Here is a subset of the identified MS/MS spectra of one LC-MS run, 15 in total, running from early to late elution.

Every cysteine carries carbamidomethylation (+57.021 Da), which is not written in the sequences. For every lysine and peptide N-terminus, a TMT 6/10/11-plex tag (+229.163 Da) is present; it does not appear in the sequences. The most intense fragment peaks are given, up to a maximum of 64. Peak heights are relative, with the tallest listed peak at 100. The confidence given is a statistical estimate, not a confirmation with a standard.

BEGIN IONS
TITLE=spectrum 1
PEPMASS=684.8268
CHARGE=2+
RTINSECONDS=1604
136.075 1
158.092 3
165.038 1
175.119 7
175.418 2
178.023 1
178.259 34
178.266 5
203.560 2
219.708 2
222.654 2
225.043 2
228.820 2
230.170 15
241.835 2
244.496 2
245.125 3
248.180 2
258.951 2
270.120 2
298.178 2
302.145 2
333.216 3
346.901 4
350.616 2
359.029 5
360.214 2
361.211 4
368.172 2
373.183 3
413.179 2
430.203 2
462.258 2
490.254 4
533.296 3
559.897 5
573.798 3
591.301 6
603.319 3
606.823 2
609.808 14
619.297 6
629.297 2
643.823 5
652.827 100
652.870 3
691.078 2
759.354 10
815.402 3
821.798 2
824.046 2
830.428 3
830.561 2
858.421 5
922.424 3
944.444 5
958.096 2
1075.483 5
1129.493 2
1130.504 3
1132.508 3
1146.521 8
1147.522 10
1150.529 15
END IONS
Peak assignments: 175.119 is y(1) +R, 603.319 is y(6), 361.211 is b(1) +M, 490.254 is b(2) +E, 619.297 is b(3) +E, 922.424 is b(6) +M(ox)GV, 158.092 is y(1)-NH3, 245.125 is y(2)-NH3, 302.145 is y(3)-NH3, 430.203 is y(4)-NH3, 815.402 is y(8)-CH4SO, 944.444 is y(9)-CH4SO, 759.354 is b(5)-CH4SO, 858.421 is b(6)-CH4SO, 333.216 is a(1), 462.258 is a(2), 591.301 is a(3), 652.827 is p-CH4SO++, 230.170 is intact tag
Candidate sequences:
1. MEEM(ox)GVQGSR - good, 90%
Explained intensity: 51%
Backbone bonds with an ion: 6 of 9
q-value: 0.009

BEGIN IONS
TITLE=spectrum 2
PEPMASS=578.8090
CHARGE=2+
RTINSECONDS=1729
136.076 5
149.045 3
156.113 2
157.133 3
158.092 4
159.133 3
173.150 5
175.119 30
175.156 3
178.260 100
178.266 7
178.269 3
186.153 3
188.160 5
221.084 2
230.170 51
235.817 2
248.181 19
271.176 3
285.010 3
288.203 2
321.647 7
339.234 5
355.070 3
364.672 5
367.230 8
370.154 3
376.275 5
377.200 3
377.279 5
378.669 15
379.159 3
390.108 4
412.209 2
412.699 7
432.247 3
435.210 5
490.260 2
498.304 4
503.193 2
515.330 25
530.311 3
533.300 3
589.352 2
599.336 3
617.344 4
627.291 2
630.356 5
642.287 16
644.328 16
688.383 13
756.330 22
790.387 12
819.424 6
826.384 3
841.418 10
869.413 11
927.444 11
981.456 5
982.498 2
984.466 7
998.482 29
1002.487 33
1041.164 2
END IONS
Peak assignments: 175.119 is y(1) +R, 288.203 is y(2) +L, 515.330 is y(4) +NL, 630.356 is y(5) +D, 790.387 is y(6) +C, 367.230 is b(1) +H, 642.287 is b(3) +CD, 756.330 is b(4) +N, 378.669 is b(4)++, 869.413 is b(5) +L, 435.210 is b(5)++, 982.498 is b(6) +L, 158.092 is y(1)-NH3, 271.176 is y(2)-NH3, 498.304 is y(4)-NH3, 370.154 is b(4)-NH3++, 339.234 is a(1), 841.418 is a(5), 390.108 is internal CDN, 503.193 is internal CDNL, 230.170 is intact tag
Candidate sequences:
1. HCDNLLR - firm, 99%
Explained intensity: 40%
Backbone bonds with an ion: 6 of 6
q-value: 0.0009
Protein's organism: Cricetulus griseus

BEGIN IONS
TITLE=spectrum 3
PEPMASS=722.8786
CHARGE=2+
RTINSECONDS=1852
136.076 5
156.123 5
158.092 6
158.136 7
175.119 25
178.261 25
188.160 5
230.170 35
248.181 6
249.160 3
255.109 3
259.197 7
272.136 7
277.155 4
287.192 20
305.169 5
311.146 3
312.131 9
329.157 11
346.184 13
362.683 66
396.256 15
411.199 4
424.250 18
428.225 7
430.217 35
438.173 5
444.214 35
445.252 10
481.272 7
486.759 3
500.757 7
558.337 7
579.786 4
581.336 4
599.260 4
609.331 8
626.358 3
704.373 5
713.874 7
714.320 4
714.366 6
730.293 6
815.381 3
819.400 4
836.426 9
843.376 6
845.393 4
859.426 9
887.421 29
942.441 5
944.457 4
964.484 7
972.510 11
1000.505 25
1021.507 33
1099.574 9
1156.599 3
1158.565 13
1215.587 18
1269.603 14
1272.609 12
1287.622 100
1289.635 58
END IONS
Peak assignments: 175.119 is y(1) +R, 346.184 is y(3) +GN, 445.252 is y(4) +V, 558.337 is y(5) +L, 836.426 is y(7) +DY, 964.484 is y(8) +Q, 1021.507 is y(9) +G, 1158.565 is y(10) +H, 579.786 is y(10)++, 287.192 is b(1) +G, 424.250 is b(2) +H, 481.272 is b(3) +G, 609.331 is b(4) +Q, 362.683 is b(5)++ +D, 887.421 is b(6) +Y, 444.214 is b(6)++, 1000.505 is b(7) +L, 500.757 is b(7)++, 1099.574 is b(8) +V, 1156.599 is b(9) +G, 158.092 is y(1)-NH3, 272.136 is y(2)-NH3, 329.157 is y(3)-NH3, 428.225 is y(4)-NH3, 704.373 is y(6)-NH3, 819.400 is y(7)-NH3, 259.197 is a(1), 396.256 is a(2), 581.336 is a(4), 859.426 is a(6), 972.510 is a(7), 713.874 is p-H2O++, 714.366 is p-NH3++, 249.160 is internal YL-CO, 277.155 is internal YL, 438.173 is internal HGQD, 136.076 is imm. Y, 230.170 is intact tag
Candidate sequences:
1. GHGQDYLVGNR - firm, 99%
Explained intensity: 59%
Backbone bonds with an ion: 10 of 10
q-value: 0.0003

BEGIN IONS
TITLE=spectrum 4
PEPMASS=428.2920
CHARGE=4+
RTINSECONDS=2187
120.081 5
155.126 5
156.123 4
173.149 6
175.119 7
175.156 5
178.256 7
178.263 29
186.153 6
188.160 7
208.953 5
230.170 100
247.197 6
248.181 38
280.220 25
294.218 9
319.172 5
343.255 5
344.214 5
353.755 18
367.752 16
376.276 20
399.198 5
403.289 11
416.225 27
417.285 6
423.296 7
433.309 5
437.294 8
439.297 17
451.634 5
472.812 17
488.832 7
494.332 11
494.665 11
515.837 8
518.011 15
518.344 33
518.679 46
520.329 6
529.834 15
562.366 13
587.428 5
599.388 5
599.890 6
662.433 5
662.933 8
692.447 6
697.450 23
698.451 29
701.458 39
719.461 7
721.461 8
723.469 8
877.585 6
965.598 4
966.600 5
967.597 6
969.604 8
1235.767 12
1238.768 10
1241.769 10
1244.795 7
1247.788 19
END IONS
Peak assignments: 376.276 is y(1) +K, 877.585 is y(4) +SGK, 439.297 is y(4)++, 488.832 is y(5)++ +V, 562.366 is y(6)++ +F, 587.428 is b(1) +K, 294.218 is b(1)++, 367.752 is b(2)++ +F, 417.285 is b(3)++ +V, 120.081 is imm. F, 230.170 is intact tag
Candidate sequences:
1. KFVSGKK - good, 90%
Explained intensity: 24%
Backbone bonds with an ion: 4 of 6
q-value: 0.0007
Protein's organism: Cricetulus griseus

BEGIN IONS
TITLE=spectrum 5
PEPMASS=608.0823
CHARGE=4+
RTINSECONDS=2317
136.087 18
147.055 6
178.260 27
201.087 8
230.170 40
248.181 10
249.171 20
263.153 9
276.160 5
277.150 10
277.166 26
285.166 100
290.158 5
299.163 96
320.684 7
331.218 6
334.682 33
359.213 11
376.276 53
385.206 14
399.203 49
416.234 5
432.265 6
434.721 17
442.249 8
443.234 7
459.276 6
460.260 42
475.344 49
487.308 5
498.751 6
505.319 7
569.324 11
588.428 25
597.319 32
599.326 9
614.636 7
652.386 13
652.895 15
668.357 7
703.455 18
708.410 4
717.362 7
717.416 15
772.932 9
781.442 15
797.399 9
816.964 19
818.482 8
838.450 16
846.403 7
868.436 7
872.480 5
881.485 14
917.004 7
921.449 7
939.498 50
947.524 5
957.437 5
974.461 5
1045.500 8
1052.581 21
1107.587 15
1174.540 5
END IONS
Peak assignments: 376.276 is y(1) +K, 475.344 is y(2) +V, 588.428 is y(3) +I, 703.455 is y(4) +D, 818.482 is y(5) +D, 947.524 is y(6) +E, 652.895 is y(7)++ +K, 717.416 is y(8)++ +E, 781.442 is y(9)++ +Q, 816.964 is y(10)++ +A, 881.485 is y(11)++ +E, 917.004 is y(12)++ +A, 359.213 is b(1) +E, 460.260 is b(2) +T, 597.319 is b(3) +H, 299.163 is b(3)++, 668.357 is b(4) +A, 334.682 is b(4)++, 797.399 is b(5) +E, 399.203 is b(5)++, 868.436 is b(6) +A, 434.721 is b(6)++, 498.751 is b(7)++ +Q, 921.449 is b(12)++, 614.636 is b(12)+++, 708.410 is y(8)-H2O++, 772.932 is y(9)-NH3++, 872.480 is y(11)-H2O++, 442.249 is b(2)-H2O, 290.158 is b(3)-H2O++, 331.218 is a(1), 432.265 is a(2), 569.324 is a(3), 201.087 is internal AE, 487.308 is internal EK, 717.362 is internal KEDD, 230.170 is intact tag
Candidate sequences:
1. ETHAEAQEKEDDIVK - firm, 99%
Explained intensity: 61%
Backbone bonds with an ion: 14 of 14
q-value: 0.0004

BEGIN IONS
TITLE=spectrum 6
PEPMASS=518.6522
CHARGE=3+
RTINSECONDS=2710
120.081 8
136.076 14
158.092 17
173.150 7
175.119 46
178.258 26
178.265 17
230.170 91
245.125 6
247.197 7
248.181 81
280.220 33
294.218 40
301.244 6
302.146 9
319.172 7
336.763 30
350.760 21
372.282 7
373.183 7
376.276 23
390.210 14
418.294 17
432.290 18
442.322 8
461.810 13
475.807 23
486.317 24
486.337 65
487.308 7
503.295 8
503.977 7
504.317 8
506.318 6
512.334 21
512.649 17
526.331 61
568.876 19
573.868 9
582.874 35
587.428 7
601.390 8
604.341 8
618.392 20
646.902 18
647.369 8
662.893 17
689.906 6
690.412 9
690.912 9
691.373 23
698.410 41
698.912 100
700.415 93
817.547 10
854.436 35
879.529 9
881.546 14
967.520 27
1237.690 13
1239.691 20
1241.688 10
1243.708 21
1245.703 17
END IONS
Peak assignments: 175.119 is y(1) +R, 319.172 is y(3) +GS, 390.210 is y(4) +A, 503.295 is y(5) +L, 604.341 is y(6) +T, 691.373 is y(7) +S, 854.436 is y(8) +Y, 967.520 is y(9) +I, 587.428 is b(1) +K, 294.218 is b(1)++, 350.760 is b(2)++ +I, 432.290 is b(3)++ +Y, 475.807 is b(4)++ +S, 526.331 is b(5)++ +T, 582.874 is b(6)++ +L, 618.392 is b(7)++ +A, 646.902 is b(8)++ +G, 690.412 is b(9)++ +S, 158.092 is y(1)-NH3, 245.125 is y(2)-NH3, 302.146 is y(3)-NH3, 373.183 is y(4)-NH3, 573.868 is b(6)-H2O++, 512.649 is p-H2O+++, 136.076 is imm. Y, 230.170 is intact tag, 690.912 is b(9)++ 13C
Candidate sequences:
1. KIYSTLAGSR - firm, 99%
Explained intensity: 42%
Backbone bonds with an ion: 9 of 9
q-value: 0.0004

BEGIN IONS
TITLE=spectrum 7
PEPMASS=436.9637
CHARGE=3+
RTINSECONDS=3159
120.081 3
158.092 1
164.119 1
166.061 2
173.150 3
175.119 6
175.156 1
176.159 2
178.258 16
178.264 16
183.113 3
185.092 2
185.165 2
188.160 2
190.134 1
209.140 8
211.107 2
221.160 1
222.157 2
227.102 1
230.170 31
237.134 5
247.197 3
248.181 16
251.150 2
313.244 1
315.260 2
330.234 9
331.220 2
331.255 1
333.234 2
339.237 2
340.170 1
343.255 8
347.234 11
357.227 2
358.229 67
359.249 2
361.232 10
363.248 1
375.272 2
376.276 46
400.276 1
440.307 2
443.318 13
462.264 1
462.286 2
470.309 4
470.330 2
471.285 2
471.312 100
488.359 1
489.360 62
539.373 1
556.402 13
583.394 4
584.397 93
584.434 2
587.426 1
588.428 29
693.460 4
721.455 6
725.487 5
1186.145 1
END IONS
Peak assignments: 376.276 is y(1) +K, 489.360 is y(2) +I, 588.428 is y(3) +V, 725.487 is y(4) +H, 363.248 is y(4)++, 358.229 is b(1) +Q, 471.312 is b(2) +L, 584.397 is b(3) +L, 721.455 is b(4) +H, 361.232 is b(4)++, 359.249 is y(1)-NH3, 330.234 is a(1), 443.318 is a(2), 556.402 is a(3), 693.460 is a(4), 209.140 is internal HV-CO, 237.134 is internal HV, 251.150 is internal LH, 230.170 is intact tag
Candidate sequences:
1. QLLHVIK - good, 95%
Explained intensity: 78%
Backbone bonds with an ion: 6 of 6
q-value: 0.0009

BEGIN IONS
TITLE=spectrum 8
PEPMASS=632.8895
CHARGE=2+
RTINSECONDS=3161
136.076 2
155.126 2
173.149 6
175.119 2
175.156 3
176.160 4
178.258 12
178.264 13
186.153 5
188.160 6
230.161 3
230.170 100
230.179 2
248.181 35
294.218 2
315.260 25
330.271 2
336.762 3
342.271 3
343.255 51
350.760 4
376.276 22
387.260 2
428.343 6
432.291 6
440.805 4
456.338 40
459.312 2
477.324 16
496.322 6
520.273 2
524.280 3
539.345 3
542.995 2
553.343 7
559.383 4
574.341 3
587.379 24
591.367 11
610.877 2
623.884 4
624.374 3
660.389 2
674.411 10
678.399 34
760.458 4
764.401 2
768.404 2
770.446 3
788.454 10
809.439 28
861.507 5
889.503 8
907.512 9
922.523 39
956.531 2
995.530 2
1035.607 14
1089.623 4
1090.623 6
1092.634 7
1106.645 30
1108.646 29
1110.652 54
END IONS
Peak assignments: 376.276 is y(1) +K, 477.324 is y(2) +T, 591.367 is y(3) +N, 678.399 is y(4) +S, 809.439 is y(5) +M, 922.523 is y(6) +I, 343.255 is b(1) +L, 456.338 is b(2) +I, 587.379 is b(3) +M, 674.411 is b(4) +S, 788.454 is b(5) +N, 889.503 is b(6) +T, 459.312 is y(2)-H2O, 574.341 is y(3)-NH3, 660.389 is y(4)-H2O, 770.446 is b(5)-H2O, 315.260 is a(1), 428.343 is a(2), 559.383 is a(3), 760.458 is a(5), 861.507 is a(6), 623.884 is p-H2O++, 624.374 is p-NH3++, 230.170 is intact tag
Candidate sequences:
1. LIMSNTK - good, 85%
2. LLMSNTK - speculative, 15%
I/L variants: identical fragment masses.
Explained intensity: 60%
Backbone bonds with an ion: 6 of 6

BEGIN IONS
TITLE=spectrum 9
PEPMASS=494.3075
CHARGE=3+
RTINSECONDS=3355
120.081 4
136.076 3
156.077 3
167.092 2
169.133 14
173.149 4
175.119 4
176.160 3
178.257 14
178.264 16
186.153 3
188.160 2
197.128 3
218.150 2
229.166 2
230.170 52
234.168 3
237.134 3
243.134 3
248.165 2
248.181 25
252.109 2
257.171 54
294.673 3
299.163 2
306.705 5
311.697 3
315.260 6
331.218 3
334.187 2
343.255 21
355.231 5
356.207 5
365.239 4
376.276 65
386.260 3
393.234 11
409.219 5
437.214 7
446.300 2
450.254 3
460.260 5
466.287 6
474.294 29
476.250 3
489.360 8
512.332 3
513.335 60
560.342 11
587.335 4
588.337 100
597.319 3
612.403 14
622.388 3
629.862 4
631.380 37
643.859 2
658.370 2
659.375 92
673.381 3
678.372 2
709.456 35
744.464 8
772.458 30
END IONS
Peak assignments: 376.276 is y(1) +K, 513.335 is y(2) +H, 257.171 is y(2)++, 612.403 is y(3) +V, 306.705 is y(3)++, 709.456 is y(4) +P, 355.231 is y(4)++, 343.255 is b(1) +L, 474.294 is b(2) +M, 588.337 is b(3) +N, 659.375 is b(4) +A, 772.458 is b(5) +L, 315.260 is a(1), 446.300 is a(2), 560.342 is a(3), 631.380 is a(4), 744.464 is a(5), 169.133 is internal PV-CO, 197.128 is internal PV, 237.134 is internal VH, 334.187 is internal PVH, 230.170 is intact tag
Candidate sequences:
1. LMNALPVHK - firm, 99%
Explained intensity: 77%
Backbone bonds with an ion: 8 of 8
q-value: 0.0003

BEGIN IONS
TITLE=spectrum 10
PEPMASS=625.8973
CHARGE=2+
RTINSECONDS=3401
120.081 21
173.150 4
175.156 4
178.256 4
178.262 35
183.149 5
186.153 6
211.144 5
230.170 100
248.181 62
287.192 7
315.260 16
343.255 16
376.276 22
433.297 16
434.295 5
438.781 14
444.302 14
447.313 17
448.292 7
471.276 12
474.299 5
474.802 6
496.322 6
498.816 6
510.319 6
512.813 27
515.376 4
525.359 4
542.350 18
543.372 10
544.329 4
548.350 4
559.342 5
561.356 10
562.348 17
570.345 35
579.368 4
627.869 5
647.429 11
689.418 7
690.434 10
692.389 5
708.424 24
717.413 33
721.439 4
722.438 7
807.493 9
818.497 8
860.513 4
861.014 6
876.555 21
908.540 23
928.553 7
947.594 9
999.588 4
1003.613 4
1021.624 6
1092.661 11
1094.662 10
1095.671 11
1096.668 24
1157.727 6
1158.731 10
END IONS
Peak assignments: 376.276 is y(1) +K, 433.297 is y(2) +G, 561.356 is y(3) +Q, 708.424 is y(4) +F, 807.493 is y(5) +V, 908.540 is y(6) +T, 343.255 is b(1) +I, 444.302 is b(2) +T, 543.372 is b(3) +V, 690.434 is b(4) +F, 818.497 is b(5) +Q, 544.329 is y(3)-NH3, 525.359 is b(3)-H2O, 315.260 is a(1), 515.376 is a(3), 120.081 is imm. F, 230.170 is intact tag
Candidate sequences:
1. ITVFQGK - firm, 99%
Explained intensity: 37%
Backbone bonds with an ion: 6 of 6
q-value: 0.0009

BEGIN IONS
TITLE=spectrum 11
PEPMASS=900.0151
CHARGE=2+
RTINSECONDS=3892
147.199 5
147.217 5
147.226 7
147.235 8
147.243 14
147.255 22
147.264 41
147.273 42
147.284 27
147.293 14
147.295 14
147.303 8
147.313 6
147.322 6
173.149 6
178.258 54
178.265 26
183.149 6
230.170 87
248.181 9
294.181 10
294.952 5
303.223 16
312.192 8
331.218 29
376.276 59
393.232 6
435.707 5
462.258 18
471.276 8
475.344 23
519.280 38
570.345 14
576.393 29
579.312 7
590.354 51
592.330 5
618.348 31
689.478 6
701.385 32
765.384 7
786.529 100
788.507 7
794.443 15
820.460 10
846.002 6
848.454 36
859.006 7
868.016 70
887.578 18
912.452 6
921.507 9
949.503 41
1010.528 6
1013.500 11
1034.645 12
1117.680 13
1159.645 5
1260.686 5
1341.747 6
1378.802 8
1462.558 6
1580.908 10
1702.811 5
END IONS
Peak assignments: 376.276 is y(1) +K, 475.344 is y(2) +V, 576.393 is y(3) +T, 689.478 is y(4) +L, 786.529 is y(5) +P, 887.578 is y(6) +T, 1034.645 is y(7) +F, 331.218 is b(1) +T, 462.258 is b(2) +M, 519.280 is b(3) +G, 618.348 is b(4) +V, 765.384 is b(5) +M(ox), 912.452 is b(6) +F, 1013.500 is b(7) +T, 1117.680 is y(8)-CH4SO, 701.385 is b(5)-CH4SO, 848.454 is b(6)-CH4SO, 949.503 is b(7)-CH4SO, 1159.645 is b(9)-CH4SO, 1260.686 is b(10)-CH4SO, 303.223 is a(1), 590.354 is a(4), 868.016 is p-CH4SO++, 294.181 is internal TPL-H2O, 312.192 is internal TPL, 230.170 is intact tag
Candidate sequences:
1. TMGVM(ox)FTPLTVK - firm, 99%
Explained intensity: 62%
Backbone bonds with an ion: 11 of 11
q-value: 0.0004
Protein's organism: Cricetulus griseus

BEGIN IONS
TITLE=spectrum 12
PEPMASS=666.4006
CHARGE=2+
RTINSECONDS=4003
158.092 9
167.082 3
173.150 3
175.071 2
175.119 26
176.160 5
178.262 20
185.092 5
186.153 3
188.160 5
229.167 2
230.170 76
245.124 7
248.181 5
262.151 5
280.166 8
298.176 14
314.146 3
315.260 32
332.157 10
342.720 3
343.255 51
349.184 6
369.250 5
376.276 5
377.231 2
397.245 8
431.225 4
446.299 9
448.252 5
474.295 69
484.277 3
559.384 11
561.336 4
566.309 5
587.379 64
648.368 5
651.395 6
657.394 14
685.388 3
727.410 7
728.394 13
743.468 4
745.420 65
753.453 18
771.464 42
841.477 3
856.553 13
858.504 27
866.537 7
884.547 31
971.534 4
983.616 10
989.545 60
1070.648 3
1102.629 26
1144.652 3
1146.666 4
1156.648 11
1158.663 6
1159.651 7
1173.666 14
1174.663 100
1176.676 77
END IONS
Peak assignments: 175.119 is y(1) +R, 262.151 is y(2) +S, 349.184 is y(3) +S, 448.252 is y(4) +V, 561.336 is y(5) +L, 648.368 is y(6) +S, 745.420 is y(7) +P, 858.504 is y(8) +L, 989.545 is y(9) +M, 343.255 is b(1) +L, 474.295 is b(2) +M, 587.379 is b(3) +L, 771.464 is b(5) +PS, 884.547 is b(6) +L, 983.616 is b(7) +V, 1070.648 is b(8) +S, 158.092 is y(1)-NH3, 245.124 is y(2)-NH3, 332.157 is y(3)-NH3, 431.225 is y(4)-NH3, 727.410 is y(7)-H2O, 728.394 is y(7)-NH3, 841.477 is y(8)-NH3, 971.534 is y(9)-H2O, 753.453 is b(5)-H2O, 866.537 is b(6)-H2O, 315.260 is a(1), 446.299 is a(2), 559.384 is a(3), 743.468 is a(5), 856.553 is a(6), 657.394 is p-H2O++, 167.082 is internal PS-H2O, 175.071 is internal SS, 185.092 is internal PS, 280.166 is internal LPS-H2O, 298.176 is internal LPS, 397.245 is internal PSLV, 484.277 is internal PSLVS, 230.170 is intact tag
Candidate sequences:
1. LMLPSLVSSR - firm, 99%
Explained intensity: 70%
Backbone bonds with an ion: 9 of 9
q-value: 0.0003

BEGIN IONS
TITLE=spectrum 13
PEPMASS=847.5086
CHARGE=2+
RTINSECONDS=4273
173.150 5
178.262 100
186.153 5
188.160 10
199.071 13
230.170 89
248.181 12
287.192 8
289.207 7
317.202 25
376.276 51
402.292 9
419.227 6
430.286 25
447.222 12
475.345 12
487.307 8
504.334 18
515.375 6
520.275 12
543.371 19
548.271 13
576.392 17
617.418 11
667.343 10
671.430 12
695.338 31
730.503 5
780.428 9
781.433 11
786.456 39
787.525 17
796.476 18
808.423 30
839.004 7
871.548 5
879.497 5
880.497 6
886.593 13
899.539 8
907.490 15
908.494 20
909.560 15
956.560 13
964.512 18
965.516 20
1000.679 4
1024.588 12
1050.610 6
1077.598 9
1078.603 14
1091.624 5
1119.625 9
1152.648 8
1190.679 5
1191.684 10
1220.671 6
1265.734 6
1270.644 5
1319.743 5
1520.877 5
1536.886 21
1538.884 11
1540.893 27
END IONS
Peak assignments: 376.276 is y(1) +K, 504.334 is y(2) +Q, 617.418 is y(3) +I, 730.503 is y(4) +L, 787.525 is y(5) +G, 886.593 is y(6) +V, 287.192 is b(1) +G, 447.222 is b(2) +C, 548.271 is b(3) +T, 695.338 is b(4) +F, 808.423 is b(5) +L, 907.490 is b(6) +V, 964.512 is b(7) +G, 1077.598 is b(8) +L, 1190.679 is b(9) +I, 487.307 is y(2)-NH3, 419.227 is a(2), 520.275 is a(3), 667.343 is a(4), 780.428 is a(5), 879.497 is a(6), 230.170 is intact tag, 965.516 is b(7) 13C
Candidate sequences:
1. GCTFLVGLIQK - firm, 99%
Explained intensity: 42%
Backbone bonds with an ion: 10 of 10
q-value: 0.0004

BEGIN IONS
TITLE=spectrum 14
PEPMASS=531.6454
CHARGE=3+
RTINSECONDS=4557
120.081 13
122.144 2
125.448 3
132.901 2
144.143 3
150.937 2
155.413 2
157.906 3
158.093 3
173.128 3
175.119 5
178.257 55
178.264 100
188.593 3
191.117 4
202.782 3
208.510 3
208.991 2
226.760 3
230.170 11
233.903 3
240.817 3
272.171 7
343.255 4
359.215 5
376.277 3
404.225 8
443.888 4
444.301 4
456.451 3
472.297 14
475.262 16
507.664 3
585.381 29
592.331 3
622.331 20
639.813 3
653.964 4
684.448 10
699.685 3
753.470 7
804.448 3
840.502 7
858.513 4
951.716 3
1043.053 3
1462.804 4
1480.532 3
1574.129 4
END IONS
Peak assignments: 175.119 is y(1) +R, 404.225 is y(4) +AAS, 475.262 is y(5) +A, 622.331 is y(6) +F, 359.215 is b(1) +E, 472.297 is b(2) +L, 585.381 is b(3) +L, 684.448 is b(4) +V, 858.513 is b(6) +SS, 158.093 is y(1)-NH3, 753.470 is b(5)-H2O, 840.502 is b(6)-H2O, 444.301 is a(2), 120.081 is imm. F, 230.170 is intact tag
Candidate sequences:
1. ELLVSSIFAAASR - firm, 99%
Explained intensity: 38%
Backbone bonds with an ion: 9 of 12
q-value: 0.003

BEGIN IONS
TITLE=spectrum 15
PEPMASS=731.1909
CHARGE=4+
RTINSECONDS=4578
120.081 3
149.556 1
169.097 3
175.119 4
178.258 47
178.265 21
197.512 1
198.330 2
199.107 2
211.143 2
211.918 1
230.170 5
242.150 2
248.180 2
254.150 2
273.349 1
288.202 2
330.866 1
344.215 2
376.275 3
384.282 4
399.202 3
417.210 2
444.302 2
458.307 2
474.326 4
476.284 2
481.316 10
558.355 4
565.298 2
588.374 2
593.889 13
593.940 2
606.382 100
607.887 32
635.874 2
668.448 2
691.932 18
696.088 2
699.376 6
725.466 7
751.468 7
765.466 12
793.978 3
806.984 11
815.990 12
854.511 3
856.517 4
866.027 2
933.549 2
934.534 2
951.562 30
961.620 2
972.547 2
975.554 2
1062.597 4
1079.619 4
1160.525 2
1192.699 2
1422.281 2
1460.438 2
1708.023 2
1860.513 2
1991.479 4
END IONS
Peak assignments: 175.119 is y(1) +R, 288.202 is y(2) +L, 458.307 is y(4) +AV, 668.448 is y(6) +PL, 725.466 is y(7) +G, 854.511 is y(8) +E, 951.562 is y(9) +P, 476.284 is y(9)++, 1079.619 is y(10) +Q, 1192.699 is y(11) +L, 344.215 is b(2) +GG, 961.620 is b(5) +IFK, 481.316 is b(5)++, 558.355 is b(7)++ +PG, 607.887 is b(8)++ +V, 691.932 is b(10)++ +PA, 765.466 is b(11)++ +F, 815.990 is b(12)++ +T, 933.549 is y(9)-H2O, 934.534 is y(9)-NH3, 1062.597 is y(10)-NH3, 972.547 is y(19)-NH3++, 806.984 is b(12)-H2O++, 856.517 is b(13)-H2O++, 254.150 is internal PGV, 417.210 is internal PAFT, 565.298 is internal PEGPLA, 120.081 is imm. F, 230.170 is intact tag
Candidate sequences:
1. GGIFKPGVPAFTVLQPEGPLAVLR - firm, 99%
Explained intensity: 42%
Backbone bonds with an ion: 16 of 23
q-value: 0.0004

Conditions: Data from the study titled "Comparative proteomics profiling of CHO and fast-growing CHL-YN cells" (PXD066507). The sample was taken from Cricetulus griseus. Recorded for this sample: tmt channels: CHO-K1-IgG cells, CHL-YN-IgG cells, lung tissue (triplicates); fraction: 23. Digestion: trypsin. Spectra were recorded on Orbitrap Fusion Lumos using HCD fragmentation.